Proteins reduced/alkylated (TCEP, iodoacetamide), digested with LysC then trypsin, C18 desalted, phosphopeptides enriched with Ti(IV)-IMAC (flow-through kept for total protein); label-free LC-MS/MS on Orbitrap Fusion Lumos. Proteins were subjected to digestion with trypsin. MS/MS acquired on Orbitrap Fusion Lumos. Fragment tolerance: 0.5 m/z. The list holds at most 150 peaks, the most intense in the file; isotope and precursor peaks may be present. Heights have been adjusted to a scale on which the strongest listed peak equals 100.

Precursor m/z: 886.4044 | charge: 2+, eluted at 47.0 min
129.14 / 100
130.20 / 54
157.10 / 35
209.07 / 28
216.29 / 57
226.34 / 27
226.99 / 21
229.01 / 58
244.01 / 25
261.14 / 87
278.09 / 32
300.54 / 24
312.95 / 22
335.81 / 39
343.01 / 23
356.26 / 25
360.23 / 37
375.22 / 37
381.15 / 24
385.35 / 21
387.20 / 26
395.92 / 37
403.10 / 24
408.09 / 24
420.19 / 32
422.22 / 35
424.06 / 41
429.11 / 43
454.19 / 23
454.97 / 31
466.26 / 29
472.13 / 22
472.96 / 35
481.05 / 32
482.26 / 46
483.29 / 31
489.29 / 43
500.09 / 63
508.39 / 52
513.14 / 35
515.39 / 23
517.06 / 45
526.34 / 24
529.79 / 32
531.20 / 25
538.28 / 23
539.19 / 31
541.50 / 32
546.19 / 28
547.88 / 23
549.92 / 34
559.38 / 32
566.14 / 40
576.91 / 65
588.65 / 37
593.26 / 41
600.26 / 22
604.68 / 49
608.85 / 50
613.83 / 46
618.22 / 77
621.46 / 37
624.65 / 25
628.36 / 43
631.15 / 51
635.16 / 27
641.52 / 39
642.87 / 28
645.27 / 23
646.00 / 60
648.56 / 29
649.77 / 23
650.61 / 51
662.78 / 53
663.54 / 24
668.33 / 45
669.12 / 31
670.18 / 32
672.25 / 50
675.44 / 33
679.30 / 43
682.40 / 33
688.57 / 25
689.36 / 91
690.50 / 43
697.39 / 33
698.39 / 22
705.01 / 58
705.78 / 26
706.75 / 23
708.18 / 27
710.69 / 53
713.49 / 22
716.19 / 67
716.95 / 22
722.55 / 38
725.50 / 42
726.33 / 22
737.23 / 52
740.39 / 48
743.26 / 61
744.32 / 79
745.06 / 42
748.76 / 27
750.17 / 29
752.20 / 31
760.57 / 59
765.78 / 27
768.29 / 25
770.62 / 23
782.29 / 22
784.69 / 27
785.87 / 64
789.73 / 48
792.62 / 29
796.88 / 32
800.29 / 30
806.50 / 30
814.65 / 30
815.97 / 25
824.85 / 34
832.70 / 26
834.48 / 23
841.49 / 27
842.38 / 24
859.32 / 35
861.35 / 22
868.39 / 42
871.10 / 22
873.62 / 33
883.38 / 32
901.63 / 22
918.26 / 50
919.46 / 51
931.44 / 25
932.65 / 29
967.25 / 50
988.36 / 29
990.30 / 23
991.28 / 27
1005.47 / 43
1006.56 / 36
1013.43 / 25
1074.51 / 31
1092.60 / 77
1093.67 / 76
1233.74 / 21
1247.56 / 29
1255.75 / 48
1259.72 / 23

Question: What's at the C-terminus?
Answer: Lysine, K.

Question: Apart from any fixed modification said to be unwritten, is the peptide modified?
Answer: No, none.

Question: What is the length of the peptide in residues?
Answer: A total of 17 residues.

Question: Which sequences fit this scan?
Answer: SSNNNYSSGTATNNVNK [confident]

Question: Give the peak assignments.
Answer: y1-H2O = 129.14, y6 = 689.36, y2 or a3 = 261.14, y11 = 1092.60, y7 = 760.57, y9 = 918.26, y12 = 1255.75, b5 = 517.06, y6 isotope = 690.50, y10 = 1005.47, y3 = 360.23, b2-H2O = 157.10, b7-NH3 = 750.17, b4 = 403.10, y8 = 861.35